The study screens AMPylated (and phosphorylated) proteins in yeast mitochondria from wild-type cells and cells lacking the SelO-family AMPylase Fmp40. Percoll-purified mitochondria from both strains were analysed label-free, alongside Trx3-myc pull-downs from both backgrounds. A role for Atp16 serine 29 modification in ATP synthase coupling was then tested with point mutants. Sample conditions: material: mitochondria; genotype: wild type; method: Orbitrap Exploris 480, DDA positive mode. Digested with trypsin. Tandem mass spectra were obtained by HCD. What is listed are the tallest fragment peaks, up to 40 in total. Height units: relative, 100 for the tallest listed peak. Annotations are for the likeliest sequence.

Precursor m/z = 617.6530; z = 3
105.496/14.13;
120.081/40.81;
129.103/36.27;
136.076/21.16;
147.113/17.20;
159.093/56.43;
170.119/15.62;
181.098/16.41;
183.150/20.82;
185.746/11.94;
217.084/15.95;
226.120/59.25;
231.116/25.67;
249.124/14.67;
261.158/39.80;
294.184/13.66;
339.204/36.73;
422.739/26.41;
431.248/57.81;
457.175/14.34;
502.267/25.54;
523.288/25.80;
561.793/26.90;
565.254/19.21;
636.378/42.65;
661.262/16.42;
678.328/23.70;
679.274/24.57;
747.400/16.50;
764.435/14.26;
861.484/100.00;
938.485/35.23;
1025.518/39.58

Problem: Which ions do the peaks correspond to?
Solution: y7 861.484 | internal PQ 226.120 | y7 2+ 431.248 | W immonium 159.093 | y5 636.378 | F immonium 120.081 | y2 261.158 | internal IPQ 339.204 | y1-H2O 129.103 | y7-NH3 2+ 422.739 | y4 523.288 | internal PQLY 502.267 | b5 679.274 | Y immonium 136.076 | y1 147.113 | y6-NH3 747.400 | b5-H2O 661.262 | internal SE 217.084 | a2 249.124 | y6 764.435

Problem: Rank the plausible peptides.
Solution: EFSEWPTIPQLYVNK
Probability: 0.99

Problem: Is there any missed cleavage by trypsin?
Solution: It has none.